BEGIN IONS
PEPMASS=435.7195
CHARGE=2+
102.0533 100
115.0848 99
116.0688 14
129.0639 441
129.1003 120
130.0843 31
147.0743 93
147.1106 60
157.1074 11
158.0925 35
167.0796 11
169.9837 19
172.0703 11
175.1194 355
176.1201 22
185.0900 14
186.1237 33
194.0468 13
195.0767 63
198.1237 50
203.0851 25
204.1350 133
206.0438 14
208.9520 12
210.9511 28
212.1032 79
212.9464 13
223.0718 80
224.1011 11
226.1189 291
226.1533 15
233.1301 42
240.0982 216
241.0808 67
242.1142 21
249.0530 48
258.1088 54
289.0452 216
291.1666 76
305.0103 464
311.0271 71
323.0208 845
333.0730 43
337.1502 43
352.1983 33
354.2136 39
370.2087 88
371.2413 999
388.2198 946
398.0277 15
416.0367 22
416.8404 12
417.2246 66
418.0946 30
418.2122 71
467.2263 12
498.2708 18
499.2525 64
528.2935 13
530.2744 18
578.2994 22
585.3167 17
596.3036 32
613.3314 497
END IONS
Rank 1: EQPQPSGK
Confidence in the match: confident
Chemical formula: C36H59N11O14
Share of listed intensity explained: 33%
Residues whose order the peaks leave open: E1-Q2, P3-Q4
Annotation: y4+ at 388.2198, y6+ at 613.3314, b2-H2O+ at 240.0982, y2+ at 204.1350, a1+ at 102.0533, y4-H2O+ at 370.2087, y3+ at 291.1666, b2-NH3+ at 241.0808, y5-NH3+ at 499.2525, y1+ at 147.1106, b2+ at 258.1088, b3-H2O+ at 337.1502, y2-H2O+ at 186.1237, y6-NH3+ at 596.3036, y1-NH3+ at 130.0843, internal PSG at 242.1142, y5-H2O+ at 498.2708, internal PQPSG at 467.2263, internal PSG-H2O at 224.1011

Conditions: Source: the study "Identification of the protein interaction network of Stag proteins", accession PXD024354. The sample originates from Homo sapiens. The study maps chromatin-bound STAG1 (SA1) interaction partners in HCT116 cells with and without acute auxin-induced RAD21 (cohesin) degradation. SA1 immunoprecipitations from untreated, auxin-treated, control siRNA and SA1 siRNA cells, plus IgG mock pulldowns, were compared by label-free quantification in three biological replicates. Sample details: strain: HCT116 RAD21-mAID-mClover OsTIR1; material: chromatin-bound protein immunoprecipitate. The enzyme used for digestion was trypsin. These spectra were measured on Q Exactive. Fragments with a clear isotope pattern were recalculated as singly charged ions.